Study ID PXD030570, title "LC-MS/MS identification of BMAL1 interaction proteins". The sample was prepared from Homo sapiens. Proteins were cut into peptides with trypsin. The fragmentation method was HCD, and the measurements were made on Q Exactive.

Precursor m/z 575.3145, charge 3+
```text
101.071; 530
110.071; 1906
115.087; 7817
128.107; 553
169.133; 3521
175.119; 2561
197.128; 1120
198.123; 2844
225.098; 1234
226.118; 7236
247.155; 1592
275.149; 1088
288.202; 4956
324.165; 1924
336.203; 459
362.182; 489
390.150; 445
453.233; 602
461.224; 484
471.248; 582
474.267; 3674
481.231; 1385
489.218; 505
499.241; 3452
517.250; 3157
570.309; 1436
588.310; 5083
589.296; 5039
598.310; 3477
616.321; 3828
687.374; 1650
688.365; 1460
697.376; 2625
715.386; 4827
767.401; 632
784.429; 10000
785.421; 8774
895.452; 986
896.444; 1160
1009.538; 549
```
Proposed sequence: [+42.0106]-LHSHVVPQPVNGEIR, probable
Chemical formula: C76H122N24O22
Calculated monoisotopic mass: 1722.9166 Da
Share of listed intensity explained: 71%
Backbone bonds with an ion: 9 of 14
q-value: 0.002
From protein: Basic helix-loop-helix ARNT-like protein 1 (BMAL1, O00327)
Protein positions: 320-334
Organism: Homo sapiens
Ion assignments: [(101.071, "imm. Q"), (110.071, "imm. H"), (128.107, "a1"), (169.133, "internal VP-CO"), (175.119, "y1"), (197.128, "internal VP"), (198.123, "internal PQ-CO"), (225.098, "internal HS"), (226.118, "internal PQ"), (275.149, "b2-H2O"), (288.202, "y2"), (324.165, "internal SHV"), (336.203, "internal HVV"), (362.182, "b3-H2O"), (461.224, "internal HSHV"), (474.267, "y4"), (499.241, "b4-H2O"), (517.250, "b4"), (588.310, "y5"), (598.310, "b5-H2O"), (616.321, "b5"), (687.374, "y6"), (697.376, "b6-H2O"), (715.386, "b6"), (767.401, "y7-NH3"), (784.429, "y7"), (895.452, "y8-NH3"), (1009.538, "y9")]